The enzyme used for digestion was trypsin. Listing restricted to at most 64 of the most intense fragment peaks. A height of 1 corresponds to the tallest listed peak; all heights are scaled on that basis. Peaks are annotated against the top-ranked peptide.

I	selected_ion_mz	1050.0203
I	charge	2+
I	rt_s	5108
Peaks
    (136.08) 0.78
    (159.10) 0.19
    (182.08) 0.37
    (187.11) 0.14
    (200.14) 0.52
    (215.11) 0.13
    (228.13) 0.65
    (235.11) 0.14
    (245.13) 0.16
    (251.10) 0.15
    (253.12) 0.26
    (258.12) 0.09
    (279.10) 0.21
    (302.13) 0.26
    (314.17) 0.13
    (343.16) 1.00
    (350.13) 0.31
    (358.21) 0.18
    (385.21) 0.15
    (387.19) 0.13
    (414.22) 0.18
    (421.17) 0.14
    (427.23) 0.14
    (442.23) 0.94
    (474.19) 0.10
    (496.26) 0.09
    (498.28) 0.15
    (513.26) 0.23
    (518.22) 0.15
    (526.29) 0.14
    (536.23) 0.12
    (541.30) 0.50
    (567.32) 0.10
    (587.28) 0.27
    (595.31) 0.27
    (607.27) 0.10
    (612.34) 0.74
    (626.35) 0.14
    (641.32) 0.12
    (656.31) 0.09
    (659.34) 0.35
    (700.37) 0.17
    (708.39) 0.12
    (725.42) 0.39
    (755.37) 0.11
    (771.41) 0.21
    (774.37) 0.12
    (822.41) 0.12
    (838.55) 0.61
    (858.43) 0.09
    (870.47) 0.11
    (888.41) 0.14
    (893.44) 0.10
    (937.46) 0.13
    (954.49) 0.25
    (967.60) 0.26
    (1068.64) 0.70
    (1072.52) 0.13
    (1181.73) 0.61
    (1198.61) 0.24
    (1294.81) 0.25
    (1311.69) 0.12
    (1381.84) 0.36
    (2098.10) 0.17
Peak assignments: y1+ 182.08, y2+ 253.12, b2+ 228.13, b3+ 343.16, b4+ 442.23, b5+ 541.30, b6+ 612.34, b7+ 725.42, b9+ 954.49, b11+ 1198.61, b12+ 1311.69, y2-H2O+ 235.11, b6-NH3+ 595.31, b7-NH3+ 708.39, b9-NH3+ 937.46, a2+ 200.14, internal SV 187.11, internal PF 245.13, internal DY-CO 251.10, internal DY 279.10, internal DVV 314.17, internal DYA 350.13, internal PFI 358.21, internal DVVA 385.21, internal DYAA 421.17, internal PFISVD 659.34, immonium Y 136.08
Matches:
  NIDVVAINDPFISVDYAAY (99%)
PTMs: none; Chemical formula: C97H143N21O31; Theoretical neutral mass: 2098.0259 Da; Mass error: +0.1 ppm; Intensity explained: 57%; Bonds covered: 11 of 18; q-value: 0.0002; Specificity: one end was not made by the enzyme; Order not shown by the fragments: N1-I2, N8-D9, P10-F11, S13-A17